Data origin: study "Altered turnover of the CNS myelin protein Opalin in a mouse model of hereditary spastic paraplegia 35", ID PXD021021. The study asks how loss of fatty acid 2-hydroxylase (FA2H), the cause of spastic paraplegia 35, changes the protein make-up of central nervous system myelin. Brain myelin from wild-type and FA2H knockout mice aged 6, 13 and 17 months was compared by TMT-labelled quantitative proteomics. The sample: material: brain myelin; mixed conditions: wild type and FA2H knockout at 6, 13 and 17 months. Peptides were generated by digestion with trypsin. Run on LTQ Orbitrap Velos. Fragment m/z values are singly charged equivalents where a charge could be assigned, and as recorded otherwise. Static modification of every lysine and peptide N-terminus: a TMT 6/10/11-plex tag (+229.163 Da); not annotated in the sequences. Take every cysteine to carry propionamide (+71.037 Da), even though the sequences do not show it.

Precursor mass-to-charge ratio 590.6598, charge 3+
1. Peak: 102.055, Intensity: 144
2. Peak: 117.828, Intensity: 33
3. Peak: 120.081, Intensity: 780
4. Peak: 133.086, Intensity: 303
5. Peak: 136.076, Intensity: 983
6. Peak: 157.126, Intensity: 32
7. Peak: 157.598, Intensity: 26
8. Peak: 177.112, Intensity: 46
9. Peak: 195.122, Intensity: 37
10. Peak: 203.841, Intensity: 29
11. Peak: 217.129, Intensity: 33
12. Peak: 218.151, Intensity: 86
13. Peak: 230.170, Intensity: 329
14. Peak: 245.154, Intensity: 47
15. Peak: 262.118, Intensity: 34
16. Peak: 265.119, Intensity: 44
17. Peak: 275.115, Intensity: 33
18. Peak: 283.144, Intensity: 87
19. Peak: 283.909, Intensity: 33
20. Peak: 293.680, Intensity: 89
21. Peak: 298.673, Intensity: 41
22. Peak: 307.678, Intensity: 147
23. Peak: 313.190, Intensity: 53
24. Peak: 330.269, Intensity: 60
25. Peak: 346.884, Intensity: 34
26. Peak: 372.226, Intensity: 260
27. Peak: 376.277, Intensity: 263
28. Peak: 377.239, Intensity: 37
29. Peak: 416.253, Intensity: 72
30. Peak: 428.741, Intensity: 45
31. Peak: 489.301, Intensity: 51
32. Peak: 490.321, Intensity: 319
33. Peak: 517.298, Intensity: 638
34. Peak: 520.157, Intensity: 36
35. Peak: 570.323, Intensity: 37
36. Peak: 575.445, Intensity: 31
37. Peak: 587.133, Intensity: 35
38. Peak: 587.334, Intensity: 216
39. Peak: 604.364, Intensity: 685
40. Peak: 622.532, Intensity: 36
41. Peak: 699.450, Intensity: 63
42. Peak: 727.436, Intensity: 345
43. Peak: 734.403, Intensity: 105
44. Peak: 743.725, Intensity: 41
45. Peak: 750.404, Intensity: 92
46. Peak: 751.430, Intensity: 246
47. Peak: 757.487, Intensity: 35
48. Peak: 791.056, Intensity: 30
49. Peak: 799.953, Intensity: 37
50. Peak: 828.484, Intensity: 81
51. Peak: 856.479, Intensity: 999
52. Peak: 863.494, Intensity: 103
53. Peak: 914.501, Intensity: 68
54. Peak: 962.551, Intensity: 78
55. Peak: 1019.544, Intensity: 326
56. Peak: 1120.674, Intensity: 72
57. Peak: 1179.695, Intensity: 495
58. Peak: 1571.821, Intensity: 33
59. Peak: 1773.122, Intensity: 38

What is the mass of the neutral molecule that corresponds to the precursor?
Evaluating 3 × (m/z − 1.00728) gives 1768.958 Da.

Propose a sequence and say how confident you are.
WTPIEYFNNK (0.99)

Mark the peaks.
| m/z | ion |
|---|---|
| 102.055 | imm E |
| 120.081 | imm F |
| 136.076 | imm Y |
| 230.170 | tag ion |
| 262.118 | FN internal |
| 376.277 | y1 |
| 416.253 | b1 |
| 489.301 | a2 |
| 490.321 | y2 |
| 517.298 | b2 |
| 587.334 | y3-17 |
| 604.364 | y3 |
| 727.436 | b4 |
| 734.403 | y4-17 |
| 751.430 | y4 |
| 828.484 | a5 |
| 856.479 | b5 |
| 914.501 | y5 |
| 1019.544 | b6 |

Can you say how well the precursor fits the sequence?
That is an error of +1.2 ppm, since the calculated m/z is 590.6591.

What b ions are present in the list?
b1, b2, b4, b5 and b6.